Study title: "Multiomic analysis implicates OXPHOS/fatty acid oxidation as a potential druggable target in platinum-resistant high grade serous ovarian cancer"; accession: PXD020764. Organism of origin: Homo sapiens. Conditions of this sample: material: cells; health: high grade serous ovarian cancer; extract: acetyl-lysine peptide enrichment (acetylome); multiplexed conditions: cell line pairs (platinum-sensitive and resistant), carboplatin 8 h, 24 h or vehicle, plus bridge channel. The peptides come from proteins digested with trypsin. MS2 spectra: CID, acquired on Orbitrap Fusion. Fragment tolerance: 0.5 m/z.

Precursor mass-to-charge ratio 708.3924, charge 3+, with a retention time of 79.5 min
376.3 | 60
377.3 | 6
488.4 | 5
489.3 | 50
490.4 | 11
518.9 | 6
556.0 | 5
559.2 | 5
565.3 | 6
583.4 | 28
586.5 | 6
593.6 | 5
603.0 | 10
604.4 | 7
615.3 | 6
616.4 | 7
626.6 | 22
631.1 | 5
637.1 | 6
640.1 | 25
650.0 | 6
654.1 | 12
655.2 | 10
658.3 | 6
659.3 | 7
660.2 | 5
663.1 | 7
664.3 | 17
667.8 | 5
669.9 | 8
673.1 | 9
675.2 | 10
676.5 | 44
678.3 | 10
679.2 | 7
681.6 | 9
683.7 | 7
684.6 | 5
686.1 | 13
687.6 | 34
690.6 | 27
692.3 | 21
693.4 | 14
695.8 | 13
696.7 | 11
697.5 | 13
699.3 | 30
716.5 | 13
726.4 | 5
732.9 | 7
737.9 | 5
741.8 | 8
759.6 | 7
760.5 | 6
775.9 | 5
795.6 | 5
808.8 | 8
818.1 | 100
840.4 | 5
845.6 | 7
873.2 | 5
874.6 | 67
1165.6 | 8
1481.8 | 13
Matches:
- [+229.1629]-ALEESNYELEGK[+42.0106]IK[+229.1629]: 0.99
Calculated monoisotopic mass: 2122.1563 Da | Intensity explained: 45% | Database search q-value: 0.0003 | Organism: Homo sapiens | Precursor neutral mass: 2122.155 Da
Matched peaks: y1 at 376.3; y1 isotope at 377.3; y2 at 489.3; y2 isotope at 490.4; b7++ at 518.9; b8++ at 583.4; b9++ at 640.1; y3 at 659.3; y4 at 716.5; y10++ at 726.4; b11++ at 732.9; b12-H2O++ at 808.8; b12++ at 818.1; y5 at 845.6; b13++ at 874.6; b8 at 1165.6